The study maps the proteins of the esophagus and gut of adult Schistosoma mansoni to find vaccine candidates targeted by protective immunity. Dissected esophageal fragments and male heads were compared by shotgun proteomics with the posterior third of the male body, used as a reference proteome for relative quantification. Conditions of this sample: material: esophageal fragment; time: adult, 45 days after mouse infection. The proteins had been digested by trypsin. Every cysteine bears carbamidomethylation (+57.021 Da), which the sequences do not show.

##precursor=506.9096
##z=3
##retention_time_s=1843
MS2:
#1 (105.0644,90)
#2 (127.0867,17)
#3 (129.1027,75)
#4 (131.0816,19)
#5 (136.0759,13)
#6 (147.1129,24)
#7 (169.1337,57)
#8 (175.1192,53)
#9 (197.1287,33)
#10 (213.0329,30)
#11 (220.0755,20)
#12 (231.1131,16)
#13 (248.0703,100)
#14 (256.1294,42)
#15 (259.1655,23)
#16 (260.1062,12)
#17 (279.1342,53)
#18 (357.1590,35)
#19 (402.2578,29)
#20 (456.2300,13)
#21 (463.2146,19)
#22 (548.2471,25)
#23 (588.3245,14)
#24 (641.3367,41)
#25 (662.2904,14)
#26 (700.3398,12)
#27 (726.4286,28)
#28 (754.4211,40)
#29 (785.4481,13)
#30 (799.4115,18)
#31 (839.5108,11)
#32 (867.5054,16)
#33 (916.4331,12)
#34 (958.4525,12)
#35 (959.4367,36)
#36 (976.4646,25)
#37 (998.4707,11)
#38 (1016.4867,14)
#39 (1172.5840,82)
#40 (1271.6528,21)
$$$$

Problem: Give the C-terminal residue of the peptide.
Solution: The residue is arginine (R).

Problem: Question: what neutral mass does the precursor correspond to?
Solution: By the relation M = (m/z − 1.00728) × 3, M is 1517.707 Da.

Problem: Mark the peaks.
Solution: 175.1192 is y1 +R, 402.2578 is y3 +AR, 588.3245 is y5 +AD, 976.4646 is y8 +CVE, 1172.5840 is y10 +PV, 1271.6528 is y11 +V, 248.0703 is b2 +SC, 700.3398 is y6-NH3, 799.4115 is y7-NH3, 958.4525 is y8-H2O, 959.4367 is y8-NH3, 220.0755 is a2, 357.1590 is internal CVP, 456.2300 is internal CVPV

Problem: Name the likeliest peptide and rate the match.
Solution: SCVPVCVEADARR (99%)